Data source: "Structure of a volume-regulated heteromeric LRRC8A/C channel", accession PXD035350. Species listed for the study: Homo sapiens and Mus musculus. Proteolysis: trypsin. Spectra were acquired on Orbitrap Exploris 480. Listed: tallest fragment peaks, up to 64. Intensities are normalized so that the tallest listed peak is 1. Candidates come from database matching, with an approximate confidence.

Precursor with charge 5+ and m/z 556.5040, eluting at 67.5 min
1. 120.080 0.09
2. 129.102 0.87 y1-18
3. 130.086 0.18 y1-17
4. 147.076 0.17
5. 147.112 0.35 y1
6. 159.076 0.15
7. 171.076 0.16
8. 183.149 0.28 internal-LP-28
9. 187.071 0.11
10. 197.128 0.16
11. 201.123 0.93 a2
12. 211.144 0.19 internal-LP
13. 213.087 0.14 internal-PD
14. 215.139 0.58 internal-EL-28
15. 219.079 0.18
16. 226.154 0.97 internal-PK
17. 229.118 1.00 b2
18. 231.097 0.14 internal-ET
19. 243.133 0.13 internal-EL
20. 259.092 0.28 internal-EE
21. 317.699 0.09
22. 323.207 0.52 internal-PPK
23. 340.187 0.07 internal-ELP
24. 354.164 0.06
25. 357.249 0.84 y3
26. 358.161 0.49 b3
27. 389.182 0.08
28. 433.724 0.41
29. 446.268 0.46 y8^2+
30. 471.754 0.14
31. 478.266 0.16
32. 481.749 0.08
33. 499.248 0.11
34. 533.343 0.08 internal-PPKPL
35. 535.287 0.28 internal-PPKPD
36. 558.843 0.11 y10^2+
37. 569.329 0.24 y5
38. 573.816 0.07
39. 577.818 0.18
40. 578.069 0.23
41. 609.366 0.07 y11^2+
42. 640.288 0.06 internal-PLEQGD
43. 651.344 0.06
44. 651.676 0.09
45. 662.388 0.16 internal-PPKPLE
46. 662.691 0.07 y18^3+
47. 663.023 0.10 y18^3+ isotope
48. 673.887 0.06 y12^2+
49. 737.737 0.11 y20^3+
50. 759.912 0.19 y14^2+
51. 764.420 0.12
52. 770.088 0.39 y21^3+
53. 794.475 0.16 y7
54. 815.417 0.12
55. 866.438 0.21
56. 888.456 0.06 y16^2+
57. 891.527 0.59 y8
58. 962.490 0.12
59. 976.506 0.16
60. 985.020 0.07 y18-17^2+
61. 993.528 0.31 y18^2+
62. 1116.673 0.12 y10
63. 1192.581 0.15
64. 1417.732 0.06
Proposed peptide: VEELPPKPLEQGDETPKPPKPDPLK, very strong, 99%
Formula: C126H204N30O40
Monoisotopic mass: 2777.4851 Da
Precursor error: -0.5 ppm
Matched intensity: 76%
Bond coverage: 15 of 24
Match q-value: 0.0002
Protein match: Protein PRRC2A (PRRC2A, P48634)
Residues: 961-985
Precursor neutral mass: 2777.484 Da